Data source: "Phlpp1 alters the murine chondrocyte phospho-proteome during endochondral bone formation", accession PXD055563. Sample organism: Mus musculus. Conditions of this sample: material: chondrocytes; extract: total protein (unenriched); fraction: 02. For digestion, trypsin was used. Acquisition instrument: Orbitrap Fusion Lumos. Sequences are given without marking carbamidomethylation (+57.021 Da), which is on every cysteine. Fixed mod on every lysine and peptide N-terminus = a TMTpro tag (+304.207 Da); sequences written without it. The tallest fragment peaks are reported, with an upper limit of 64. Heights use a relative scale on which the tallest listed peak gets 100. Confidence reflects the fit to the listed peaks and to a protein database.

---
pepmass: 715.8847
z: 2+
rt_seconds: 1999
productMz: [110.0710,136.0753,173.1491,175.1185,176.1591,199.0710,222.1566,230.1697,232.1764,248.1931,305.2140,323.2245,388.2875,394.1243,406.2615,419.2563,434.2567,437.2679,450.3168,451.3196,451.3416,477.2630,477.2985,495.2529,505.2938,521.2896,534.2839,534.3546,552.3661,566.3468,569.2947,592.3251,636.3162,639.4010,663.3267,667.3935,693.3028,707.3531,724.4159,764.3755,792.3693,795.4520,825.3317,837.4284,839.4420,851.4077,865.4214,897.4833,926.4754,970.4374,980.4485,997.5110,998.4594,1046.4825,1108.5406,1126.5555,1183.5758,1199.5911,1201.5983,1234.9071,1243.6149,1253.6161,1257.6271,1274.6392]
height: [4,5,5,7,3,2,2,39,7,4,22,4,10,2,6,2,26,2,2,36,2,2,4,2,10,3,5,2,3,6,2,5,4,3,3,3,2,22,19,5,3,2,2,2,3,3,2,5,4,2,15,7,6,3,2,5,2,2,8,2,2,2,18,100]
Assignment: EASDGTDK, probability 99%
Error: +0.2 ppm
Bonds covered: 7 of 7
Protein match: Liprin-beta-1 (Ppfibp1, Q8C8U0)
Protein's organism: Mus musculus
Precursor neutral mass: 1429.755 Da
Order not shown by the fragments: none
Fragment ions: intact tag 305.21; a1 406.26; b1 434.26; y1 451.32; a2 477.30; b2 505.29; y2 566.35; b3 592.33; y3 667.39; b4 707.35; y4 724.42; b5 764.38; a6 837.43; y5 839.44; b6 865.42; y6 926.48; b7 980.45; y7 997.51